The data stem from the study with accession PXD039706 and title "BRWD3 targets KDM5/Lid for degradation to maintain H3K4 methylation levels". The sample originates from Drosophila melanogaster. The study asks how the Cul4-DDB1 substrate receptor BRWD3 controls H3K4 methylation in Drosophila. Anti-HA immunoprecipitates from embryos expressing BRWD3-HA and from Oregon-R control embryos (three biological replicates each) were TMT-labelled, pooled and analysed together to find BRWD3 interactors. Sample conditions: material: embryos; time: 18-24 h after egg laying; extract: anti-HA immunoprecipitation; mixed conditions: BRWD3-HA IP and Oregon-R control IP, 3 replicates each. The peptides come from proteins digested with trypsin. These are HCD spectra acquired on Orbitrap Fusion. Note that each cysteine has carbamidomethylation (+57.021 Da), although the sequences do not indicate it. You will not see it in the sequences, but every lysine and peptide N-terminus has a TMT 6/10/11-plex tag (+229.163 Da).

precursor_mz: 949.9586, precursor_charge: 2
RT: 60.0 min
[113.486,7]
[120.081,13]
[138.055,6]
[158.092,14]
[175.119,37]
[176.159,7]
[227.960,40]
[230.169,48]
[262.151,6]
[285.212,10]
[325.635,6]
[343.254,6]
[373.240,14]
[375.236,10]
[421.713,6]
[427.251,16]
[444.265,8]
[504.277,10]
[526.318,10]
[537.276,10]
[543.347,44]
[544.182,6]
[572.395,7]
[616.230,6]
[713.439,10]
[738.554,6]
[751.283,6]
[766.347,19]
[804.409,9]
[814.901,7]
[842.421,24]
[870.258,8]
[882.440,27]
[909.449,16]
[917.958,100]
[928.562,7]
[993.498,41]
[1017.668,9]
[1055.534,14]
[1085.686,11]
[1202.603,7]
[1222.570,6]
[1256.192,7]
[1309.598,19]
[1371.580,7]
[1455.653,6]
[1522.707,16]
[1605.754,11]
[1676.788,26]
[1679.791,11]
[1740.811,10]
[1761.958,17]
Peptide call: M[+15.9949]NVSNDVNFEELSR (0.99)
Modified residues: oxidation on M1; Matched intensity: 48%; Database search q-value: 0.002; From protein: Tat-binding protein-1 (Rpt5, Q9XZC3); Position in protein: 365-378
Interpreted peaks: 175.119 = y1, 262.151 = y2, 375.236 = y3, 504.277 = y4, 993.498 = y8, 1222.570 = y10, 1309.598 = y11, 1522.707 = y13, 158.092 = y1-NH3, 427.251 = b2-CH4SO, 526.318 = b3-CH4SO, 842.421 = b6-CH4SO, 1055.534 = b8-CH4SO, 1202.603 = b9-CH4SO, 917.958 = precursor-CH4SO 2+, 120.081 = F immonium, 230.169 = whole tag